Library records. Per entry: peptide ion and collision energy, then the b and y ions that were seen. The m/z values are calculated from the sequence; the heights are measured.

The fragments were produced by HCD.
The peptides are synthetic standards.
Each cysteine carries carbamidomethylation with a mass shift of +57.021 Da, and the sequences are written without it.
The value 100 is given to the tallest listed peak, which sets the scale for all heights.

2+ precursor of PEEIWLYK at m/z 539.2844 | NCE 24
MZ 147.11 INT 60 y1
MZ 227.10 INT 98 b2
MZ 310.18 INT 35 y2
MZ 356.15 INT 42 b3
MZ 423.26 INT 19 y3
MZ 469.23 INT 25 b4
MZ 609.34 INT 39 y4
MZ 655.31 INT 19 b5
MZ 722.42 INT 31 y5
MZ 768.39 INT 23 b6
MZ 851.47 INT 100 y6
MZ 931.46 INT 12 b7
MZ 980.51 INT 60 y7

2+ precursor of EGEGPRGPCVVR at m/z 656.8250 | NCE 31
MZ 175.12 INT 53 y1
MZ 187.07 INT 6 b2
MZ 274.19 INT 5 y2
MZ 316.11 INT 3 b3
MZ 470.76 INT 4 y8²⁺
MZ 499.27 INT 100 y9²⁺
MZ 520.23 INT 5 b10²⁺
MZ 563.79 INT 3 y10²⁺
MZ 592.30 INT 74 y11²⁺
MZ 626.29 INT 9 b6
MZ 630.34 INT 11 y5
MZ 687.36 INT 29 y6
MZ 1039.46 INT 14 b10
MZ 1138.53 INT 28 b11

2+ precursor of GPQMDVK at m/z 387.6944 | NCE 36
MZ 147.11 INT 100 y1
MZ 155.08 INT 36 b2
MZ 246.18 INT 90 y2
MZ 283.14 INT 7 b3
MZ 361.21 INT 15 y3
MZ 492.25 INT 13 y4
MZ 620.31 INT 7 y5
MZ 717.36 INT 3 y6

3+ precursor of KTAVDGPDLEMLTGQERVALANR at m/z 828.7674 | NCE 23
MZ 175.12 INT 14 y1
MZ 230.15 INT 9 b2
MZ 400.25 INT 17 y7²⁺
MZ 400.26 INT 17 b4
MZ 515.28 INT 44 b5
MZ 572.30 INT 6 b6
MZ 784.38 INT 9 b8
MZ 794.42 INT 8 y14²⁺
MZ 850.96 INT 16 y15²⁺
MZ 957.00 INT 20 y17²⁺
MZ 985.51 INT 100 y18²⁺
MZ 1043.02 INT 56 y19²⁺
MZ 1092.56 INT 20 y20²⁺
MZ 1128.08 INT 34 y21²⁺
MZ 1178.60 INT 39 y22²⁺

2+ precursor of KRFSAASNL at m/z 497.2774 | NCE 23
MZ 132.10 INT 14 y1
MZ 246.14 INT 38 y2
MZ 285.20 INT 9 b2
MZ 333.18 INT 14 y3
MZ 374.71 INT 9 b7²⁺
MZ 404.21 INT 4 y4
MZ 431.73 INT 100 b8²⁺
MZ 519.30 INT 6 b4
MZ 590.34 INT 18 b5
MZ 661.38 INT 41 b6
MZ 709.35 INT 10 y7
MZ 748.41 INT 45 b7
MZ 862.45 INT 28 b8
MZ 865.45 INT 15 y8

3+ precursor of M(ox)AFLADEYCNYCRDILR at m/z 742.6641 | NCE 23
MZ 175.12 INT 2 y1
MZ 219.08 INT 28 b2
MZ 366.15 INT 34 b3
MZ 401.29 INT 2 y3
MZ 479.23 INT 7 b4
MZ 550.27 INT 4 b5
MZ 555.28 INT 1 y8²⁺
MZ 635.29 INT 3 y9²⁺
MZ 665.30 INT 1 b6
MZ 716.83 INT 8 y10²⁺
MZ 781.35 INT 15 y11²⁺
MZ 838.86 INT 44 y12²⁺
MZ 874.38 INT 100 y13²⁺
MZ 930.92 INT 93 y14²⁺
MZ 1004.46 INT 83 y15²⁺
MZ 1039.97 INT 15 y16²⁺

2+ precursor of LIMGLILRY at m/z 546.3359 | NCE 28
MZ 182.08 INT 2 y1
MZ 227.18 INT 34 b2
MZ 338.18 INT 3 y2
MZ 339.22 INT 1 y5²⁺
MZ 358.22 INT 2 b3
MZ 415.24 INT 5 b4
MZ 433.25 INT 6 y7²⁺
MZ 451.27 INT 8 y3
MZ 455.80 INT 1 b8²⁺
MZ 489.79 INT 1 y8²⁺
MZ 528.32 INT 3 b5
MZ 564.35 INT 12 y4
MZ 641.41 INT 1 b6
MZ 677.43 INT 6 y5
MZ 734.46 INT 37 y6
MZ 865.50 INT 100 y7
MZ 910.59 INT 1 b8
MZ 978.58 INT 5 y8

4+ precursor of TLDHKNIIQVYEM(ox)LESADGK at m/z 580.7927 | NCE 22
MZ 147.11 INT 2 y1
MZ 204.13 INT 10 y2
MZ 215.14 INT 4 b2
MZ 239.12 INT 3 y5²⁺
MZ 319.16 INT 6 y3
MZ 330.17 INT 4 b3
MZ 360.18 INT 10 y7²⁺
MZ 390.20 INT 8 y4
MZ 433.70 INT 9 y8²⁺
MZ 468.27 INT 8 b8²⁺
MZ 477.23 INT 100 y5
MZ 485.59 INT 5 b12³⁺
MZ 532.30 INT 9 b9²⁺
MZ 534.60 INT 80 b13³⁺
MZ 572.30 INT 25 b14³⁺
MZ 579.75 INT 4 y10²⁺
MZ 606.27 INT 73 y6
MZ 615.31 INT 14 b15³⁺
MZ 644.32 INT 9 b16³⁺
MZ 663.36 INT 20 b11²⁺
MZ 693.32 INT 4 y12²⁺
MZ 719.36 INT 33 y7
MZ 727.89 INT 50 b12²⁺
MZ 801.40 INT 96 b13²⁺
MZ 857.95 INT 28 b14²⁺
MZ 922.47 INT 6 b15²⁺

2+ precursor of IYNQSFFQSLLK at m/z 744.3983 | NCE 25
MZ 147.11 INT 17 y1
MZ 260.20 INT 16 y2
MZ 277.15 INT 58 b2
MZ 373.28 INT 7 y3
MZ 391.20 INT 23 b3
MZ 460.31 INT 23 y4
MZ 519.26 INT 17 b4
MZ 549.30 INT 5 y9²⁺
MZ 588.37 INT 20 y5
MZ 606.32 INT 37 y10²⁺
MZ 687.86 INT 27 y11²⁺
MZ 735.44 INT 38 y6
MZ 753.36 INT 5 b6
MZ 882.51 INT 46 y7
MZ 900.43 INT 2 b7
MZ 969.54 INT 100 y8
MZ 1028.48 INT 3 b8
MZ 1097.60 INT 40 y9
MZ 1115.52 INT 1 b9
MZ 1211.64 INT 92 y10
MZ 1228.60 INT 3 b10
MZ 1341.68 INT 3 b11
MZ 1374.71 INT 11 y11